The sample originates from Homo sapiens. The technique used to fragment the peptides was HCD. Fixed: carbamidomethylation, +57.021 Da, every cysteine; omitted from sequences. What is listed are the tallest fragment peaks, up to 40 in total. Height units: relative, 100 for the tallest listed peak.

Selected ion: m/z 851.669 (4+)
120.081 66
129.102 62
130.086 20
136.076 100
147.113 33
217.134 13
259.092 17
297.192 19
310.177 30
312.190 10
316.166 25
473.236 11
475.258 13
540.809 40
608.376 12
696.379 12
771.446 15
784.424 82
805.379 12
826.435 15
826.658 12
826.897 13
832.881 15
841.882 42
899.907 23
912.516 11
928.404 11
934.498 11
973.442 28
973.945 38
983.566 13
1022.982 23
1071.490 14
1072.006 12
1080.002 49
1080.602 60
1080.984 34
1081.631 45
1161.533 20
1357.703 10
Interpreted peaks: 120.081: immonium F, 129.102: y1-H2O, 130.086: y1-NH3, 136.076: immonium Y, 147.113: y1, 297.192: internal-PAK, 310.177: y2, 312.190: internal-PTL, 473.236: y3, 475.258: internal-PTLY, 540.809: y9++, 608.376: internal-PAKPTL, 784.424: y6, 912.516: y7, 983.566: y8, 1072.006: b18-H2O++, 1080.602: y9, 1357.703: y11
Putative peptide: CREVKCPFPSRPDNGFVNYPAKPTLYYK [90%]
Elemental formula: C155H231N41O42S2; Theoretical neutral mass: 3402.6642 Da; Bond coverage: 8 of 27; From protein: Beta-2-glycoprotein 1 (APOH, P02749); Protein positions: 200-227